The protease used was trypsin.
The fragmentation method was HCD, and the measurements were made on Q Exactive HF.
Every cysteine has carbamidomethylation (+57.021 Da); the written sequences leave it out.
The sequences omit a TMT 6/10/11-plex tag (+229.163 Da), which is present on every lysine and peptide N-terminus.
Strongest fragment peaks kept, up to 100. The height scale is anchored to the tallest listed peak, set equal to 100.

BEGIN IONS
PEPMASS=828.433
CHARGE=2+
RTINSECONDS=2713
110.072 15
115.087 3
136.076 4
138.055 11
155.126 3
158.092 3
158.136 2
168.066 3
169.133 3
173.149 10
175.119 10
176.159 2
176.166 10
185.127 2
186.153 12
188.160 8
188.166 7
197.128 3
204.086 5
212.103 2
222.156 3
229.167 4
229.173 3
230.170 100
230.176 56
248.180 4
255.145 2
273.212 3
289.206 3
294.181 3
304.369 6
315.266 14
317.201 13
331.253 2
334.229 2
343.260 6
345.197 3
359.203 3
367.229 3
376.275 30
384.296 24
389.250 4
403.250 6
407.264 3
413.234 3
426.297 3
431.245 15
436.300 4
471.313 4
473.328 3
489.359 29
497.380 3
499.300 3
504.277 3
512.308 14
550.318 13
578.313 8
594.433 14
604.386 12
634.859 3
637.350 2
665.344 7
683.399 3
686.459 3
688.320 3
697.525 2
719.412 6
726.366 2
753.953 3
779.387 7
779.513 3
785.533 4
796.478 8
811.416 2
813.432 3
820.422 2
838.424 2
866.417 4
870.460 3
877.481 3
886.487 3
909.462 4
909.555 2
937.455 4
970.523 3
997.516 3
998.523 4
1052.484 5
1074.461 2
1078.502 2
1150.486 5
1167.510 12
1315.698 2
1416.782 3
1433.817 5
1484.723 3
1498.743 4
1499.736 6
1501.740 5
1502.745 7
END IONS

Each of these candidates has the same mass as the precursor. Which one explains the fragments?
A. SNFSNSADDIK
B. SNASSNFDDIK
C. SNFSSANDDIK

Candidate A, SNFSNSADDIK.

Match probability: 99%
Ions assigned:
  230.170 cleaved tag
  289.206 a1
  317.201 b1
  376.275 y1
  403.250 a2
  413.234 b2-H2O
  431.245 b2
  489.359 y2
  550.318 a3
  578.313 b3
  604.386 y3
  637.350 a4
  665.344 b4
  719.412 y4
  779.387 b5
  838.424 a6
  866.417 b6
  877.481 y6
  909.462 a7
  937.455 b7
  1052.484 b8
  1150.486 b9-NH3
  1167.510 b9